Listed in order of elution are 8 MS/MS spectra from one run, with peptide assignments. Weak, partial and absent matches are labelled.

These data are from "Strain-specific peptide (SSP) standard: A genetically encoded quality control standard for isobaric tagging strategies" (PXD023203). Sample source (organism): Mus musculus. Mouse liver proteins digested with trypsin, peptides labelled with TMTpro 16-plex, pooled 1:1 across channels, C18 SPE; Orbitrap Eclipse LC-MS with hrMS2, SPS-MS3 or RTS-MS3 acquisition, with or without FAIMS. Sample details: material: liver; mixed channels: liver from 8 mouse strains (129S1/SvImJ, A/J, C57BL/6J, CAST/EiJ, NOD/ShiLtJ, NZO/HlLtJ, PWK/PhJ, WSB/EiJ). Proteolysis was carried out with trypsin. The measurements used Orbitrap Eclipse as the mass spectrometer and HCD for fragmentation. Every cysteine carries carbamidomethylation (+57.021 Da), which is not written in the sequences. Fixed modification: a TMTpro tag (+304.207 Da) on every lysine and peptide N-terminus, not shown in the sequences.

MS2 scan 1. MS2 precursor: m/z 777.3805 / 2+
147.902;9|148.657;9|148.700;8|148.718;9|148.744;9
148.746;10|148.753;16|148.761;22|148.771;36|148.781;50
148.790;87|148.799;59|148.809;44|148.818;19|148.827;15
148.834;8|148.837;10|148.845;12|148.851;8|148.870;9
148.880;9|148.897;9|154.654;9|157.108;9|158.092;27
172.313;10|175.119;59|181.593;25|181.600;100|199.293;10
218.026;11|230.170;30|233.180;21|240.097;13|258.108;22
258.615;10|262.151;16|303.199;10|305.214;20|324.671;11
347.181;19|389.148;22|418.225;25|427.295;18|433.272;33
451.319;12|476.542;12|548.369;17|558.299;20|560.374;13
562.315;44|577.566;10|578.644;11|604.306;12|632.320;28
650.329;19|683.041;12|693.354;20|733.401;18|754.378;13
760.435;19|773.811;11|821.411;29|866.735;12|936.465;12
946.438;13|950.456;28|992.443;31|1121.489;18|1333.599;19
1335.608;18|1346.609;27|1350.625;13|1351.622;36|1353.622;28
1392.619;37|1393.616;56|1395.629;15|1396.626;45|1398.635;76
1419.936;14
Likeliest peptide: QEMQEVQS(fo)SR, probability 0.80; QEMQEVQSS(fo)R, probability 0.05
Localization is not certain.
Matched peaks, taking the likeliest candidate: 175.119 -> y1; 562.315 -> b2; 433.272 -> b1; 992.443 -> y8; 821.411 -> b4; 950.456 -> b5; 158.092 -> y1-NH3; 693.354 -> b3; 305.214 -> whole tag; 1121.489 -> y9; 262.151 -> y2; 604.306 -> y5; 157.108 -> y1-H2O

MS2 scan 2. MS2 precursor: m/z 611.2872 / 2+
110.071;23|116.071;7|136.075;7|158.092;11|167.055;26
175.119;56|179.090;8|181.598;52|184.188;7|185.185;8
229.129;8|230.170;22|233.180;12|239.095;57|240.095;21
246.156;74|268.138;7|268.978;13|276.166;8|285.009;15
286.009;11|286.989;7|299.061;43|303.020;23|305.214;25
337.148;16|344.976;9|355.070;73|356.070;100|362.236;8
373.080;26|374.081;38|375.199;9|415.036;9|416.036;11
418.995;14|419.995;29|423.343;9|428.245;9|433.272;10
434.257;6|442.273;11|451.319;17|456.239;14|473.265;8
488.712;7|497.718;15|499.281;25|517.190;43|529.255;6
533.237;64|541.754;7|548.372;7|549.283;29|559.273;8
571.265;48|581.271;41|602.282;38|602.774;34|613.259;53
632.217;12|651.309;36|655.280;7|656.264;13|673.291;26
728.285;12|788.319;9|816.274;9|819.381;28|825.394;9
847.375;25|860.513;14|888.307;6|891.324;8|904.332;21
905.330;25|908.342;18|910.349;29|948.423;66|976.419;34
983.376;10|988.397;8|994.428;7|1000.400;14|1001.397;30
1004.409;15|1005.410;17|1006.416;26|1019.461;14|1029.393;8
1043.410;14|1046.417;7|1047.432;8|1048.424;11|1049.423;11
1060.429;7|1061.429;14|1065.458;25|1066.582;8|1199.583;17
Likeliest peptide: EDFEEAR with a sodium ion in place of a proton (+21.982 Da) (unlocalised), probability 0.90
Matched peaks: 246.156 -> y2; 948.423 -> a5; 175.119 -> y1; 571.265 -> b2; 602.282 -> prec-H2O^2; 651.309 -> y5; 976.419 -> b5; 602.774 -> prec-NH3^2; 819.381 -> a4; 305.214 -> whole tag; 847.375 -> b4; 158.092 -> y1-NH3; 375.199 -> y3; 788.319 -> y6; 229.129 -> y2-NH3; 434.257 -> b1

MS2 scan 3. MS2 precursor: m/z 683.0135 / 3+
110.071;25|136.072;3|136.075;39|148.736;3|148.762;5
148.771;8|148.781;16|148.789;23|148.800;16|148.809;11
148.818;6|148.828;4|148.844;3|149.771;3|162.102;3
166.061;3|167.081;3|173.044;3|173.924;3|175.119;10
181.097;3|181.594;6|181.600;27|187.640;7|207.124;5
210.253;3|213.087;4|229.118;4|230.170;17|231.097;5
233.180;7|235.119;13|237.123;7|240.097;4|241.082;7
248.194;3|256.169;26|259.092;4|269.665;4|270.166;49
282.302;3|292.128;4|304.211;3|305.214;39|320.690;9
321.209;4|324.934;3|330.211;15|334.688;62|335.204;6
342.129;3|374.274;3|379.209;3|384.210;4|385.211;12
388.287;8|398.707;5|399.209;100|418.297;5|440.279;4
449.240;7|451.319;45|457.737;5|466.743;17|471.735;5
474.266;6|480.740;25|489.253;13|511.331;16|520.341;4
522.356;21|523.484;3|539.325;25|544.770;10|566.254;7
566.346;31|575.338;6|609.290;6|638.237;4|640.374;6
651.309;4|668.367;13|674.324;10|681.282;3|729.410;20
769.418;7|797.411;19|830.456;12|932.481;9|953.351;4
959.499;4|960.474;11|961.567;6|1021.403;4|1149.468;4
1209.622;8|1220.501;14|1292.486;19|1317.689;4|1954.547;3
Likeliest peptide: PHEEYQETYDK, probability 0.99
Matched peaks: 399.209 -> b4^2; 334.688 -> b3^2; 270.166 -> b2^2; 451.319 -> y1; 136.075 -> immonium Y; 305.214 -> whole tag; 566.346 -> y2; 480.740 -> b5^2; 539.325 -> b2; 110.071 -> immonium H; 729.410 -> y3; 797.411 -> b4; 511.331 -> a2; 668.367 -> b3; 830.456 -> y4; 960.474 -> b5; 544.770 -> b6^2; 932.481 -> a5; 241.082 -> internal EE-H2O; 769.418 -> a4; 609.290 -> b7^2; 640.374 -> a3; 231.097 -> internal ET; 471.735 -> b5-H2O^2; 259.092 -> internal EE; 213.087 -> internal ET-H2O; 959.499 -> y5; 292.128 -> internal YQ; 374.274 -> a1

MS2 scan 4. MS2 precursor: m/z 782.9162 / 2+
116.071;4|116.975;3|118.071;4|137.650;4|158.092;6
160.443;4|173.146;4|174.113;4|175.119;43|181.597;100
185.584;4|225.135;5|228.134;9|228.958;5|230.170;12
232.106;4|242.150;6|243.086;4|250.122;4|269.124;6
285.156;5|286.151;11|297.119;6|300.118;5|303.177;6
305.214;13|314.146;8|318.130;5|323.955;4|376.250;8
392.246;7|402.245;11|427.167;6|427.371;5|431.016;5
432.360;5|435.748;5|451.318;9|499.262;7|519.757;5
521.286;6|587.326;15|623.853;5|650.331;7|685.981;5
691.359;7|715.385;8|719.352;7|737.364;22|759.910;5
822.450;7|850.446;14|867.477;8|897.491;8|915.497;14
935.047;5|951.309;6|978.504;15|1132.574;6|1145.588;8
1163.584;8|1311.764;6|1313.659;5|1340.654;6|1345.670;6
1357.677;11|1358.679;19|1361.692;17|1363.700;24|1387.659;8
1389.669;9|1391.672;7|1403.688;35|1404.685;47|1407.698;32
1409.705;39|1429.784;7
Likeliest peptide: ST(fo)ESLQANVQR, probability 0.50; S(fo)TESLQANVQR, probability 0.40
Localization is not certain.
Matched peaks, taking the likeliest candidate: 175.119 -> y1; 737.364 -> b4; 978.504 -> b6; 587.326 -> y5; 850.446 -> b5; 915.497 -> y8; 305.214 -> whole tag; 286.151 -> y2-NH3; 402.245 -> y3; 1163.584 -> b8; 715.385 -> y6; 897.491 -> y8-H2O; 314.146 -> internal QAN; 392.246 -> b1; 650.331 -> b3; 499.262 -> y4-NH3; 822.450 -> a5; 719.352 -> b4-H2O; 158.092 -> y1-NH3; 303.177 -> y2; 521.286 -> b2; 285.156 -> internal ANV

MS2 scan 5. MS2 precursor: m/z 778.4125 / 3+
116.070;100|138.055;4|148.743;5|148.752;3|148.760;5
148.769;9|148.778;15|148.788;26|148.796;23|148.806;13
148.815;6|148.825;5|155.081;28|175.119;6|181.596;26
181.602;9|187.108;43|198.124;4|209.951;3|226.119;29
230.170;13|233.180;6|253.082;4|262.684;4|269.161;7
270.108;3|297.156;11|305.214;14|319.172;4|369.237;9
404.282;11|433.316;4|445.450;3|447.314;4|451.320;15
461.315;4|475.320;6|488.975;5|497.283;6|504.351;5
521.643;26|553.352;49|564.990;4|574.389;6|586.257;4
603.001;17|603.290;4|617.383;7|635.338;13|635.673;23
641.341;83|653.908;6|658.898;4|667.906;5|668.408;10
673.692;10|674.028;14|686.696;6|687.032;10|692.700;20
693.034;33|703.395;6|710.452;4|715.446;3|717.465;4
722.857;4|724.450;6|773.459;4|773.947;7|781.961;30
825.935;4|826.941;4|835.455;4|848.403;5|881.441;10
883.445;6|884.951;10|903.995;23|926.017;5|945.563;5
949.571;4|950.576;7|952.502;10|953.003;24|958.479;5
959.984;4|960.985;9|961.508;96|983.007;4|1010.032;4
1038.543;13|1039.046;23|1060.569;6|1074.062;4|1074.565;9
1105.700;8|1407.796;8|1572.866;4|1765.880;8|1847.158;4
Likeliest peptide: RKPDQTLDEDDPGAAP, probability 0.99
Matched peaks: 116.070 -> y1; 961.508 -> b11^2; 553.352 -> b4^2; 187.108 -> y2; 781.961 -> b8^2; 226.119 -> internal PGA; 953.003 -> b11-NH3^2; 1039.046 -> b13^2 13C; 903.995 -> b10^2; 305.214 -> whole tag; 1038.543 -> b13^2; 297.156 -> y4-H2O; 952.502 -> b11-H2O^2; 1074.565 -> b14^2 13C; 1105.700 -> b4; 617.383 -> b5^2; 724.450 -> b7^2; 667.906 -> b6^2; 447.314 -> b2^2; 1010.032 -> b12^2; 461.315 -> b1; 1074.062 -> b14^2; 658.898 -> b6-H2O^2; 433.316 -> a1; 270.108 -> internal DPG; 715.446 -> b7-H2O^2

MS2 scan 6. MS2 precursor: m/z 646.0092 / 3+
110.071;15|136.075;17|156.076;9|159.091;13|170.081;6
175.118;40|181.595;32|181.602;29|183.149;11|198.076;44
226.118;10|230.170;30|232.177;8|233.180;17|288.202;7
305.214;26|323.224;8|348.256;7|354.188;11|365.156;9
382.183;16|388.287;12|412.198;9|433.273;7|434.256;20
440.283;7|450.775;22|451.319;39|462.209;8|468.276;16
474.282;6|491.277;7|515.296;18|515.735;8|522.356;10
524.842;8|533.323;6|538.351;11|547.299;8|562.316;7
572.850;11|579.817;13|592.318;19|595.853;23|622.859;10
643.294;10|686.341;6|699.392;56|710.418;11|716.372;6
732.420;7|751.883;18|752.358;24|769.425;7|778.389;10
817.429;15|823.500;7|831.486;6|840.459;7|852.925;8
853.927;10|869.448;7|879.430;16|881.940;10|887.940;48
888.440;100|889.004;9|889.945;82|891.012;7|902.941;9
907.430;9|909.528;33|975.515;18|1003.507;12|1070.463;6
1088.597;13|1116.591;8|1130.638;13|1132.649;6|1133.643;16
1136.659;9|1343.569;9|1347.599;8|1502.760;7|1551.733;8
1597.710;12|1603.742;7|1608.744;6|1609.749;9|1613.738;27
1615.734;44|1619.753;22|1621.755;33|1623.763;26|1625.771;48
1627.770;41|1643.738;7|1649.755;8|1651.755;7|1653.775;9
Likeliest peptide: EGASEEEINLSK plus a sodium ion in place of a proton (+21.982 Da), site not determined, probability 0.40
Matched peaks: 451.319 -> y1; 305.214 -> whole tag; 434.256 -> b1; 515.296 -> y6^2; 751.883 -> y11^2; 879.430 -> a6; 579.817 -> y7^2; 538.351 -> y2; 778.389 -> b5; 907.430 -> b6; 491.277 -> b2; 562.316 -> b3; 1502.760 -> y11

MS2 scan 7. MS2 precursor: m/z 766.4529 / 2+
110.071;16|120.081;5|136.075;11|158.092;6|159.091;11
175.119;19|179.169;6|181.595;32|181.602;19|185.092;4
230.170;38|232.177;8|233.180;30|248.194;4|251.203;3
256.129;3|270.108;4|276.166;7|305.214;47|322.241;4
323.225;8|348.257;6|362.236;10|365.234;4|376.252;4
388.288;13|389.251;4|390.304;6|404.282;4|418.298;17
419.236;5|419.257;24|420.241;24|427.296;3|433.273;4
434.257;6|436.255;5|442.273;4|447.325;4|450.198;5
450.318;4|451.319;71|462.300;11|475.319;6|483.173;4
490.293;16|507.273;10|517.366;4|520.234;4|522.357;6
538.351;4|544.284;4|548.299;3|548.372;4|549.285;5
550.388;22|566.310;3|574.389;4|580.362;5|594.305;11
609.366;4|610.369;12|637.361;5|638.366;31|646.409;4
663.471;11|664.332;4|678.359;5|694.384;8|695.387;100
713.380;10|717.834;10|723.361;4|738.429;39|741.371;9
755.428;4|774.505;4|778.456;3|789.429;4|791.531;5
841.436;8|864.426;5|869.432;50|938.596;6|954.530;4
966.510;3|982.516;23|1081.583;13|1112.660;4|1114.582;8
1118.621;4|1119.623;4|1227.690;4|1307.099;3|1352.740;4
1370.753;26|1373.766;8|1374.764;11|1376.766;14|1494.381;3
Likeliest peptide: DSSFQIVK, probability 0.99
Matched peaks: 451.319 -> y1; 869.432 -> b5; 305.214 -> whole tag; 420.241 -> b1; 982.516 -> b6; 550.388 -> y2; 1081.583 -> b7; 663.471 -> y3; 594.305 -> b3; 507.273 -> b2; 713.380 -> a4; 741.371 -> b4; 841.436 -> a5; 938.596 -> y5; 120.081 -> immonium F; 791.531 -> y4; 450.198 -> internal SSFQ; 723.361 -> b4-H2O; 774.505 -> y4-NH3; 1112.660 -> y7; 566.310 -> a3

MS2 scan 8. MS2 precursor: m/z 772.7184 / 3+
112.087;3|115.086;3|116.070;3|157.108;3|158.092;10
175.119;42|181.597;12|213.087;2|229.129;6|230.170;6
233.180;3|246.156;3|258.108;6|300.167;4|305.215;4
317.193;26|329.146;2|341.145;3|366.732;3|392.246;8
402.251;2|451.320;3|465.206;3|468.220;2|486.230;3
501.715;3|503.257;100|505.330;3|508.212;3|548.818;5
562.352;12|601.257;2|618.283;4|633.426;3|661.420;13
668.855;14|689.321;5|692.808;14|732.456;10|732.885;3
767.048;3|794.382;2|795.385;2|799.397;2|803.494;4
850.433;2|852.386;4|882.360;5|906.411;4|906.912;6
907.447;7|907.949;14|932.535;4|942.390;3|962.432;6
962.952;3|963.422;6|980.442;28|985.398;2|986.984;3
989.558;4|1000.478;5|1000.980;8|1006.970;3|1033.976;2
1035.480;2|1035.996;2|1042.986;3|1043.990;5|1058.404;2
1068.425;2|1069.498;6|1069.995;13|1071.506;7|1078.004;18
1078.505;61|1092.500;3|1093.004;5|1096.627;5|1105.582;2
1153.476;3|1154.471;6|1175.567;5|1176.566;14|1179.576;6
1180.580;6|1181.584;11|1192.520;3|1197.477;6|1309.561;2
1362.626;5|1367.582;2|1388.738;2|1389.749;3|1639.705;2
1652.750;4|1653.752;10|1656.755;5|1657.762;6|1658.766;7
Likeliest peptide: SLGVAAEGLPDQYADGEAAR with a sodium ion in place of a proton (+21.982 Da); the site is not settled, probability 0.90
Matched peaks: 503.257 -> y5; 175.119 -> y1; 980.442 -> y9; 317.193 -> y3; 692.808 -> y13^2; 661.420 -> b4; 562.352 -> b3; 732.456 -> b5; 158.092 -> y1-NH3; 392.246 -> b1; 1197.477 -> y11-NH3; 963.422 -> y9-NH3; 906.912 -> y18^2 13C; 229.129 -> y2-NH3; 258.108 -> internal AEG; 962.432 -> y9-H2O; 689.321 -> y7; 932.535 -> b7; 989.558 -> b8; 305.215 -> whole tag; 803.494 -> b6; 618.283 -> y6; 300.167 -> y3-NH3; 906.411 -> y18^2; 852.386 -> y8; 767.048 -> prec-NH3^3; 505.330 -> b2; 246.156 -> y2; 962.952 -> y19^2; 633.426 -> a4; 112.087 -> immonium R-NH3; 486.230 -> y5-NH3; 157.108 -> y1-H2O; 329.146 -> internal AAEG; 1367.582 -> y13-NH3; 601.257 -> y6-NH3